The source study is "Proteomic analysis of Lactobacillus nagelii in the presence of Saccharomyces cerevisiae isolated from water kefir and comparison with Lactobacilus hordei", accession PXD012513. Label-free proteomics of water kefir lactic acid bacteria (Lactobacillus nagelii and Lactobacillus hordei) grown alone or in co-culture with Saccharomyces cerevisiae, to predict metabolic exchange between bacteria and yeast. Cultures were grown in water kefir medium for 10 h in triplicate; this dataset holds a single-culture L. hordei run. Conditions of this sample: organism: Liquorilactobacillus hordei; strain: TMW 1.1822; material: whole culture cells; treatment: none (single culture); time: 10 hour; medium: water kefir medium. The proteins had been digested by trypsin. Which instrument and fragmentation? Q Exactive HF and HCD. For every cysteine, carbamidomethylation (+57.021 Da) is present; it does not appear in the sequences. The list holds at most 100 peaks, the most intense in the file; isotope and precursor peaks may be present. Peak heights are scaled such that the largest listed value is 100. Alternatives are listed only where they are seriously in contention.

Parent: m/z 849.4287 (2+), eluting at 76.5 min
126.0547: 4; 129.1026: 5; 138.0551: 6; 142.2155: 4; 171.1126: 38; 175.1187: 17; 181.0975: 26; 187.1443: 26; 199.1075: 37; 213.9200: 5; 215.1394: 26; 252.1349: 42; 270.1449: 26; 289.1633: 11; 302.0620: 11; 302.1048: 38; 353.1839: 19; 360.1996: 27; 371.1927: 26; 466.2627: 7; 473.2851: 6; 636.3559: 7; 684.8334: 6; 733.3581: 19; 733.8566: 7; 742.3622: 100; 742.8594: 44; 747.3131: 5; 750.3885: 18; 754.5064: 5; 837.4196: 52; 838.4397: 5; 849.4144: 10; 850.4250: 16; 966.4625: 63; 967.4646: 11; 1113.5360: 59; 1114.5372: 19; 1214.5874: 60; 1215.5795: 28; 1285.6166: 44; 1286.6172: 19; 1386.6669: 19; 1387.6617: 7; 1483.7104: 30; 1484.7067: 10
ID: LTPTATFESNYLANR
Match confidence: very high, 99%
Mods: none | Calculated monoisotopic mass: 1696.8420 Da | Intensity explained: 84% | From protein: Pyridine nucleotide-disulfide oxidoreductase (BSQ49_09190, A0A3Q8CKN7) | Residues: 307-321 | Protein's organism: Liquorilactobacillus hordei | Neutral mass: 1696.843 Da
Interpreted peaks:
| m/z | ion |
|---|---|
| 171.1126 | internal TP-CO |
| 175.1187 | y1 |
| 181.0975 | internal TP-H2O |
| 187.1443 | a2 |
| 199.1075 | internal TP |
| 215.1394 | b2 |
| 252.1349 | internal PTA-H2O |
| 270.1449 | internal PTA |
| 289.1633 | y2 |
| 360.1996 | y3 |
| 371.1927 | internal TPTA |
| 466.2627 | b5-H2O |
| 473.2851 | y4 |
| 636.3559 | y5 |
| 684.8334 | y12-H2O²⁺ |
| 733.3581 | y6-NH3 |
| 742.3622 | y13²⁺ |
| 742.8594 | y13²⁺+i |
| 750.3885 | y6 |
| 837.4196 | y7 |
| 966.4625 | y8 |
| 967.4646 | y8+i |
| 1113.5360 | y9 |
| 1114.5372 | y9+i |
| 1214.5874 | y10 |
| 1285.6166 | y11 |
| 1286.6172 | y11+i |
| 1386.6669 | y12 |
| 1387.6617 | y12+i |
| 1483.7104 | y13 |
| 1484.7067 | y13+i |